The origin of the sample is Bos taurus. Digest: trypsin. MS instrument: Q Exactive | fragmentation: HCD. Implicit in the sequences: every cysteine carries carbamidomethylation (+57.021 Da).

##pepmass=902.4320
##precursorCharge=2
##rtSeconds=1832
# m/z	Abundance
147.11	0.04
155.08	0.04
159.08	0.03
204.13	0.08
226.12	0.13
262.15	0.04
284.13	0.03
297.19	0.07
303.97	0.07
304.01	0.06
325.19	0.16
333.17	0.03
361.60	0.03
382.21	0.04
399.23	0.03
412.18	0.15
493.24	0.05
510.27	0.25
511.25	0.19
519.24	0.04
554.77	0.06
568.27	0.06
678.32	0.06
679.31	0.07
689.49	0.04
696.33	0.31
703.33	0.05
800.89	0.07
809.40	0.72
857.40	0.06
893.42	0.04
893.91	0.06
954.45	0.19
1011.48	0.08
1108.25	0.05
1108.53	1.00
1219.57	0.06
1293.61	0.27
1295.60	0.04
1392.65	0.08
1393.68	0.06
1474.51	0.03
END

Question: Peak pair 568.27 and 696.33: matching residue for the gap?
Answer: The gap comes to 128.06. The residue that fits is glutamine (Q), residue mass 128.06.

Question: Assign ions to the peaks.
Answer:
147.11: y1
204.13: y2
333.17: y3
519.24: y5
703.33: y7
857.40: y9
954.45: y10
1011.48: y11
1108.53: y12
554.77: y12 2+
1293.61: y14
809.40: y18 2+
284.13: b3
412.18: b5
511.25: b6
568.27: b7
696.33: b8
1219.57: y13-NH3
800.89: y18-NH3 2+
493.24: b6-H2O
678.32: b8-H2O
679.31: b8-NH3
159.08: a2
893.42: precursor-H2O 2+
893.91: precursor-NH3 2+
155.08: internal-PG
226.12: internal-QP
325.19: internal-PGAV
382.21: internal-VGQP
510.27: internal-PGAVGQ

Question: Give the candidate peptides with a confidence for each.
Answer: GEPGAVGQPGPPGPSGEEGK (99%)

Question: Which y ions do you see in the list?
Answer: y1, y2, y3, y5, y7, y9, y10, y11, y12, y14 and y18.

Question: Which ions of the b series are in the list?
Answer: b3, b5, b6, b7 and b8.

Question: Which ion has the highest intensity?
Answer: The signal at m/z 1108.53 corresponds to y12, namely the last 12 residues (PGPPGPSGEEGK), charge 1+.

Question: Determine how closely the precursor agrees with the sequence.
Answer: By calculation the m/z is 902.4290, which means an error of +3.3 ppm.